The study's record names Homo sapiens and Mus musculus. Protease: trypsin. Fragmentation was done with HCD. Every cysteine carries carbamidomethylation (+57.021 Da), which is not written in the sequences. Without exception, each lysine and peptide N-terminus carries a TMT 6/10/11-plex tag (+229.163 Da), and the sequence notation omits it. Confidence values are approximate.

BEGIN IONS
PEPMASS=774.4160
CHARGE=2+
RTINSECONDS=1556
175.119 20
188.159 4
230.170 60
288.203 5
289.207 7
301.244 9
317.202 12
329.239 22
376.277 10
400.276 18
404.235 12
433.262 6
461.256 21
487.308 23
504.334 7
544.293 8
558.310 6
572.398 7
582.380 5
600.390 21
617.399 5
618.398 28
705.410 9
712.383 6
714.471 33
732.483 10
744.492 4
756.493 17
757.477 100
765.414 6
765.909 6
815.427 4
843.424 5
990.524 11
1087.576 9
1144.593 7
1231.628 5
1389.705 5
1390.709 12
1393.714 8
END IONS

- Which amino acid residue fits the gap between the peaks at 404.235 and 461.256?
  They sit 57.021 apart, and that matches glycine (G) (residue mass 57.021).

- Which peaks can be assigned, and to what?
  376.277 = y1 +K; 504.334 = y2 +Q; 705.410 = y4 +SN; 990.524 = y7 +PGM; 1087.576 = y8 +P; 544.293 = y8++; 1144.593 = y9 +G; 1231.628 = y10 +S; 317.202 = b1 +S; 404.235 = b2 +S; 461.256 = b3 +G; 558.310 = b4 +P; 712.383 = b6 +PG; 843.424 = b7 +M; 487.308 = y2-NH3; 289.207 = a1; 433.262 = a3; 815.427 = a7; 765.414 = parent-H2O++; 765.909 = parent-NH3++; 230.170 = cleaved tag

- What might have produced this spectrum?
  SSGPPGMSNQK, almost certain, 99%